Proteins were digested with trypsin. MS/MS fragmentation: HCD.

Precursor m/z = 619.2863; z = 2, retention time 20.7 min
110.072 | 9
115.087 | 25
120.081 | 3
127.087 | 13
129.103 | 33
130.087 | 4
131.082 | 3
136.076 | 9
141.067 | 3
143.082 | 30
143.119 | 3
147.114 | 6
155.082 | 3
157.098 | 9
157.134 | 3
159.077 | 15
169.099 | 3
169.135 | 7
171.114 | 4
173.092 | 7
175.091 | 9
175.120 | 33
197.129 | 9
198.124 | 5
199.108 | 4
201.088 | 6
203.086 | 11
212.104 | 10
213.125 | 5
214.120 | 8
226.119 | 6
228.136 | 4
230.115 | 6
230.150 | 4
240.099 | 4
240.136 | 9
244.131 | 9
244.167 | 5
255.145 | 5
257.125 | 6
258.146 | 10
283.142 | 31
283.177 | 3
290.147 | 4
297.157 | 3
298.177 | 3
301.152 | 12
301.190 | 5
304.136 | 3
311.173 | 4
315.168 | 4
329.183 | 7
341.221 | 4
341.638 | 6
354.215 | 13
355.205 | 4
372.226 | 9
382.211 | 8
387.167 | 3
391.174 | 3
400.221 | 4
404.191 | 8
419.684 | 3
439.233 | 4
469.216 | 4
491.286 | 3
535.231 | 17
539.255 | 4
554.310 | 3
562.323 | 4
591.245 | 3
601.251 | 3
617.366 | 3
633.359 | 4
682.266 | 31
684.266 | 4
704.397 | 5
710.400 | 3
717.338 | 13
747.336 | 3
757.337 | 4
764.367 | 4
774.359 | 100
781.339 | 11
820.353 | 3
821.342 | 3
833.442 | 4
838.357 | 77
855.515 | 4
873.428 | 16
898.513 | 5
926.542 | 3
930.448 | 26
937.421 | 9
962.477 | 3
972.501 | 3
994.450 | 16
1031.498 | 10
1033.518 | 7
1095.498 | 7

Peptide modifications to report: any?
Yes, the following: oxidation on M8.

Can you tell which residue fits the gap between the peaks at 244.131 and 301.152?
A difference of 57.021 is observed; it matches glycine (G), residue mass 57.021.

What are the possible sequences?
{"AATGVGVM(+15.99)MNDR": "strong"}

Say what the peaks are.
774.36 is y7-CH4SO, 838.36 is y7, 175.12 is y1, 283.14 is b4-H2O, 682.27 is y5, 143.08 is b2, 930.45 is y9-CH4SO, 115.09 is a2, 535.23 is y4, 994.45 is y9, 873.43 is y8-CH4SO, 717.34 is y6-CH4SO, 301.15 is b4, 781.34 is y6, 258.15 is internal TGV, 1031.50 is y10-CH4SO, 212.10 is internal ATG-H2O, 244.13 is b3, 240.14 is internal TGV-H2O, 937.42 is y8, 372.23 is a5, 404.19 is y3, 382.21 is b5-H2O, 214.12 is internal GVG, 329.18 is internal ATGV, 1095.50 is y10, 226.12 is b3-H2O, 230.12 is internal ATG, 315.17 is internal TGVG, 469.22 is y8 2+, 400.22 is b5, 290.15 is y2, 439.23 is b6-H2O, 821.34 is y7-NH3, 387.17 is y3-NH3, 391.17 is y6 2+, 304.14 is internal GVM(+15.99), 419.68 is y7 2+, 820.35 is y7-H2O

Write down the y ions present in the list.
y1, y2, y3, y4, y5, y6, y7, y8, y9 and y10.

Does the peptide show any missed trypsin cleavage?
No missed cleavages.

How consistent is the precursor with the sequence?
The calculated m/z is 619.2868, so the error is -0.8 ppm.

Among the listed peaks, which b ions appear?
b2, b3, b4 and b5.